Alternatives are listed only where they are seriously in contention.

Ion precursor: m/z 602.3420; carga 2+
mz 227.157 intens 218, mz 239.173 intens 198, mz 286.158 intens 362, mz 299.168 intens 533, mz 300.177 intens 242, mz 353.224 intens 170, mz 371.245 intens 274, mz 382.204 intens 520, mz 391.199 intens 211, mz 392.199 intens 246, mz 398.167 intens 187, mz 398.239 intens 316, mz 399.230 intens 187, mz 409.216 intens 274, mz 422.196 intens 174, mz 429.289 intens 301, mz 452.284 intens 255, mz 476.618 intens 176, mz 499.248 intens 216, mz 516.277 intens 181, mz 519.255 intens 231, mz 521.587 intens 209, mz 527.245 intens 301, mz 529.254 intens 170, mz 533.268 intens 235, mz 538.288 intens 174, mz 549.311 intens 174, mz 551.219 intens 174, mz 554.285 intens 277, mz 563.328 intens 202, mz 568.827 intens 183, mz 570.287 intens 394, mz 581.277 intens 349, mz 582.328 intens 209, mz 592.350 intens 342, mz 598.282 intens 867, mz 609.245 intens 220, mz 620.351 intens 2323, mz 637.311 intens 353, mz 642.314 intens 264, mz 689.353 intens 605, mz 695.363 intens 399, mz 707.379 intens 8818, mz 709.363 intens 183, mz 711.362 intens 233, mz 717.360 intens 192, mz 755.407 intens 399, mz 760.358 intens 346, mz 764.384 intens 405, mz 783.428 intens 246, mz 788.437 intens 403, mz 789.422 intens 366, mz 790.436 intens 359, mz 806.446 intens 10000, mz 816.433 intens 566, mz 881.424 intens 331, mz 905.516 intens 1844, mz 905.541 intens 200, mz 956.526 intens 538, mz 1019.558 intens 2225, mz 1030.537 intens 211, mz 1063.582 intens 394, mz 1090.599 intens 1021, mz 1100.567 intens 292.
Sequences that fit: {"LANVVSGFQLR": 0.99}
PTMs: none; Monoisotopic mass: 1202.6772 Da; Precursor neutral mass: 1202.669 Da; Order not fixed by the main ion series: Q9-R11
Fragment assignments: b3 (299.168) | int. VSGF (391.199) | b4 (398.239) | y3-17 (399.230) | y4 (563.328) | y5 (620.351) | y6 (707.379) | b8 (788.437) | y7-17 (789.422) | y7 (806.446) | y8 (905.516) | y9 (1019.558) | y10 (1090.599)

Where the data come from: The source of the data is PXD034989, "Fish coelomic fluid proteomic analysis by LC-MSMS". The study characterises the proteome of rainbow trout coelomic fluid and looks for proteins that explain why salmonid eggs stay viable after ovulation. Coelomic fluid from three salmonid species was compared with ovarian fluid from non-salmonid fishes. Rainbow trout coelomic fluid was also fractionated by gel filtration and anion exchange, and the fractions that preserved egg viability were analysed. The proteins underwent trypsin digestion. MS instrument: timsTOF Pro.